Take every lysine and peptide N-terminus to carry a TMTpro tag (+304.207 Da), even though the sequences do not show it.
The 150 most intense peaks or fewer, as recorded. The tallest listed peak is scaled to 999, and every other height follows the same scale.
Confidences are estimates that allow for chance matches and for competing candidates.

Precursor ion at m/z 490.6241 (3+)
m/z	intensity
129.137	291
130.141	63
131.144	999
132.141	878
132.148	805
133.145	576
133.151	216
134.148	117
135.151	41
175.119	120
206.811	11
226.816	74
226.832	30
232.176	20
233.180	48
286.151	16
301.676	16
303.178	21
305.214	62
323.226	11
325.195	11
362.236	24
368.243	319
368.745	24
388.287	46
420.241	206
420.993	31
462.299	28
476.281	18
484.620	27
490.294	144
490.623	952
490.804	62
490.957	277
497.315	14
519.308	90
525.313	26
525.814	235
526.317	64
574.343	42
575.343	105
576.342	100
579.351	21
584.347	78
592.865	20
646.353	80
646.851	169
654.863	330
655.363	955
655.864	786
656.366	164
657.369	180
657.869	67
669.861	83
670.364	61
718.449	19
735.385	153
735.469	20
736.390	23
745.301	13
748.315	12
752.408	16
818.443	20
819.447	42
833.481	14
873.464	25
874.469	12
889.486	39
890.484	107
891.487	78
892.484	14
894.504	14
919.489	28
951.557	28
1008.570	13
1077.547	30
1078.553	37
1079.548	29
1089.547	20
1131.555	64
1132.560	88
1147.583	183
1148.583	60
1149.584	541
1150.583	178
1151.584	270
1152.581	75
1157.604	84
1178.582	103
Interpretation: DVTDKQR
ID confidence: 99%
Modified residues: only the fixed ones
Chemical formula: C50[13C]14H110N14[15N]4O20
Intensity explained: 54%
Bond coverage: 5 of 6
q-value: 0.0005
Observed mass: 1468.850 Da
Order taken from the database: T3-D4
Assigned peaks: 175.119 y1, 303.178 y2, 368.243 y3++, 951.557 y5, 476.281 y5++, 525.814 y6++, 420.241 b1, 519.308 b2, 735.385 b4, 584.347 b5++, 286.151 y2-NH3, 718.449 y3-NH3, 833.481 y4-NH3, 575.343 b5-H2O++, 484.620 prec-H2O+++, 490.623 prec+++, 305.214 whole tag, 129.137 reporter ion, 130.141 reporter ion, 131.144 reporter ion, 132.141 reporter ion, 132.148 reporter ion, 133.145 reporter ion, 133.151 reporter ion, 134.148 reporter ion, 135.151 reporter ion, 368.745 y3++ iso1, 490.957 prec+++ iso1, 526.317 y6++ iso1, 736.390 b4 iso1

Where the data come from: The digestion used trypsin. Mass spectrometer used: Orbitrap Fusion Lumos.